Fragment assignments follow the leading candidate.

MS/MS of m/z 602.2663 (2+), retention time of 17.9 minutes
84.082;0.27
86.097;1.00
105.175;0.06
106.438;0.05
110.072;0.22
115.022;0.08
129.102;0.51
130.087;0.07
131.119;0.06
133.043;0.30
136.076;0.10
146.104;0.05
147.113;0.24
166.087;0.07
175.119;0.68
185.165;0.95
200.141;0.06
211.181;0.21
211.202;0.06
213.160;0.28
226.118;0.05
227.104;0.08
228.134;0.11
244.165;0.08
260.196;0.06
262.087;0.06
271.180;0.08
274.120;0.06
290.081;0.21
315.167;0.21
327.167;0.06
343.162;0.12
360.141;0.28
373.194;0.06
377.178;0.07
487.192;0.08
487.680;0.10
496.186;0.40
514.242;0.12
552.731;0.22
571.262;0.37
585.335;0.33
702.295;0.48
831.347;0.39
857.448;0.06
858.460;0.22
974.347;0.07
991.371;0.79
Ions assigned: 175.119 = y1, 377.178 = y3, 514.242 = y4, 571.262 = y5, 702.295 = y6, 831.347 = y7, 991.371 = y8, 496.186 = y8++, 552.731 = y9++, 213.160 = b2, 373.194 = b3, 974.347 = y8-NH3, 487.192 = y8-H2O++, 487.680 = y8-NH3++, 185.165 = a2, 262.087 = C[+57.0215]E-CO internal, 274.120 = LC[+57.0215] internal, 290.081 = C[+57.0215]E internal, 86.097 = immonium L/I, 110.072 = immonium H, 133.043 = immonium C(cam)
Matches:
1. VLC[+57.0215]EMGHSDR, probability 99%
Elemental formula: C47H78N16O17S2; Explained intensity: 66%; Cleavages seen: 8 of 9; Measured neutral mass: 1202.518 Da

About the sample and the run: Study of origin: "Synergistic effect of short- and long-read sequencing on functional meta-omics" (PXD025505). Sample details: organism: human gut metagenome; material: feces; clinical group: healthy; extract: protein fraction from sequential DNA/RNA/protein extraction, in-gel tryptic digest. Cleaved with trypsin. The spectra were recorded on Q Exactive HF.